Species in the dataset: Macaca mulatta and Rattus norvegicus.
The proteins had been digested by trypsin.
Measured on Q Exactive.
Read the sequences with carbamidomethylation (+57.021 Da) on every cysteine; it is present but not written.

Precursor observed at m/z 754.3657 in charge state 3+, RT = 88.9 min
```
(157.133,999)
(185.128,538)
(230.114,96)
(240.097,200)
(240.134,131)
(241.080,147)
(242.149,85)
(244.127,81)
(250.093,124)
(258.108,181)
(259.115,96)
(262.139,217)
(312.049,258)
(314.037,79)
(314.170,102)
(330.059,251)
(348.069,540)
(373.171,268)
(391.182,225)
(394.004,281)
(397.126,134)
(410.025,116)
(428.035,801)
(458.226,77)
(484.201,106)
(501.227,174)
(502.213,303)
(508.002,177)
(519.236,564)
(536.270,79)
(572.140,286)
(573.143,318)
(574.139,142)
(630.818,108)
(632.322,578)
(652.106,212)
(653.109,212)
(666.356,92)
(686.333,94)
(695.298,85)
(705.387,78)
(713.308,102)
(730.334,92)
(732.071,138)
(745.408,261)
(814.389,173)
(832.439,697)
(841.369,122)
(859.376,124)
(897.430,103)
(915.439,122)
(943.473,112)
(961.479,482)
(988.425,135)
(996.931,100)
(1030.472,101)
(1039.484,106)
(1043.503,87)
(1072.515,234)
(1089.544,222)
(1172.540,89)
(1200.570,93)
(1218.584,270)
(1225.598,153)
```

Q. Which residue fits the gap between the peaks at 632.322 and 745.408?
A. The two peaks differ by 113.086; this matches leucine or isoleucine (L/I), residue mass 113.084.

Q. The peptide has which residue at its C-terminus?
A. K, lysine.

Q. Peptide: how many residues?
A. A total of 19 residues.

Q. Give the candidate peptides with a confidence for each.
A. ALEEKDQTQEQESLLQEDK
Conf.: 0.99

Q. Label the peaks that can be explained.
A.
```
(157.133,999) a2
(185.128,538) b2
(230.114,96) internal QT
(240.097,200) internal QE-H2O
(240.134,131) ?
(241.080,147) ?
(242.149,85) internal LQ
(244.127,81) y2-H2O
(250.093,124) ?
(258.108,181) internal QE
(259.115,96) ?
(262.139,217) y2
(312.049,258) ?
(314.037,79) ?
(314.170,102) b3
(330.059,251) ?
(348.069,540) ?
(373.171,268) y3-H2O
(391.182,225) y3
(394.004,281) ?
(397.126,134) ?
(410.025,116) ?
(428.035,801) ?
(458.226,77) b8++
(484.201,106) ?
(501.227,174) y4-H2O
(502.213,303) y4-NH3
(508.002,177) ?
(519.236,564) y4
(536.270,79) y9-H2O++
(572.140,286) ?
(573.143,318) ?
(574.139,142) ?
(630.818,108) ?
(632.322,578) y5
(652.106,212) ?
(653.109,212) ?
(666.356,92) ?
(686.333,94) b6
(695.298,85) ?
(705.387,78) ?
(713.308,102) ?
(730.334,92) ?
(732.071,138) ?
(745.408,261) y6
(814.389,173) b7
(832.439,697) y7
(841.369,122) ?
(859.376,124) ?
(897.430,103) b8-H2O
(915.439,122) b8
(943.473,112) y8-H2O
(961.479,482) y8
(988.425,135) ?
(996.931,100) ?
(1030.472,101) y17-NH3++
(1039.484,106) ?
(1043.503,87) b9
(1072.515,234) y9-NH3
(1089.544,222) y9
(1172.540,89) b10
(1200.570,93) y10-H2O
(1218.584,270) y10
(1225.598,153) ?
```

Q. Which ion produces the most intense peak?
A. The signal at m/z 157.133 is annotated a2: the first 2 residues (AL), charge 1+, minus CO.

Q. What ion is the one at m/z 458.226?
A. You are looking at b8++ at m/z 458.226, which corresponds to the first 8 residues (ALEEKDQT), charge 2+.

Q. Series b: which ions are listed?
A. b2, b3, b6, b7, b8, b9 and b10.

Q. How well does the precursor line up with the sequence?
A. By calculation the m/z is 754.3642, which means an error of +2.0 ppm.